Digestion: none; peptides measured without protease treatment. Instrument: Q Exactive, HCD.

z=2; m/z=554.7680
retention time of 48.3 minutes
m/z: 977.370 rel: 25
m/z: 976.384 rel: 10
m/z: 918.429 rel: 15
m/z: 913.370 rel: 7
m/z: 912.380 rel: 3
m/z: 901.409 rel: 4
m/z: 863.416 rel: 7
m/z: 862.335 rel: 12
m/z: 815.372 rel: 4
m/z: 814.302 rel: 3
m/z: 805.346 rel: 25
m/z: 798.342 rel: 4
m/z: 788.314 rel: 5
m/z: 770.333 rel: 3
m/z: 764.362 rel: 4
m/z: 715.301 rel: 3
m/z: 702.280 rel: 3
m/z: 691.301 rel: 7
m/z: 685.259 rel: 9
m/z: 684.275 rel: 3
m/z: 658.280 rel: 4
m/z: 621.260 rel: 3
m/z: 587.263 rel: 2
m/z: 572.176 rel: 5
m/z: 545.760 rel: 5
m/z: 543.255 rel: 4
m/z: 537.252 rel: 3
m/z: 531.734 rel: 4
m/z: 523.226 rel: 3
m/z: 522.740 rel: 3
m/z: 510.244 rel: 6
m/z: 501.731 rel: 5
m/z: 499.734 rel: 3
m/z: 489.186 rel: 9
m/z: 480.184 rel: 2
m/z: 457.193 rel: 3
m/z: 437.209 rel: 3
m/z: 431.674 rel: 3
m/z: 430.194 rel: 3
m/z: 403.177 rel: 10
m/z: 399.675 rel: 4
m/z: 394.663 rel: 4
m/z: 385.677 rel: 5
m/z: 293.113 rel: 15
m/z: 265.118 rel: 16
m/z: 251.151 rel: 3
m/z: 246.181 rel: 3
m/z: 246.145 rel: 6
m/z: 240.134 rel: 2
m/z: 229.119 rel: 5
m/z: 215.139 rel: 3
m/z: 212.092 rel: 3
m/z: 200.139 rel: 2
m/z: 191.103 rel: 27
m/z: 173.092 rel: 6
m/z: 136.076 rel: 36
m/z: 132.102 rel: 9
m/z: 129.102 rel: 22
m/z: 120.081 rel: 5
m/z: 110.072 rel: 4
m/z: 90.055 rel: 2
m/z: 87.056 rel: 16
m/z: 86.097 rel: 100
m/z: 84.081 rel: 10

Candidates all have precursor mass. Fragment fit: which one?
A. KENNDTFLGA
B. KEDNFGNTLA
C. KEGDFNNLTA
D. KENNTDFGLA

Answer: C (KEGDFNNLTA). Series b and y, matched ions: 2 for A, 5 for B, 8 for C and 2 for D.

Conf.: 0.99
Labelled peaks:
m/z 86.097: imm L/I
m/z 191.103: y2
m/z 805.346: b7
m/z 87.056: imm N
m/z 918.429: b8
m/z 84.081: imm K-NH3
m/z 403.177: b7^2+
m/z 691.301: b6
m/z 173.092: y2-H2O
m/z 510.244: b9^2+
m/z 545.760: prec-H2O^2+
m/z 120.081: imm F
m/z 501.731: b9-NH3^2+
m/z 788.314: b7-NH3
m/z 901.409: b8-NH3
m/z 394.663: b7-NH3^2+
m/z 430.194: b4
m/z 215.139: internal LT
m/z 90.055: y1
m/z 240.134: b2-H2O
Likely interfering peptide: YEIHDGM[+15.9949]NL [z=2] - y1 132.102, y2 246.145, b2 293.113, b4 543.255, b5 658.280, b6 715.301, y7 815.372, b7 862.335, b8 976.384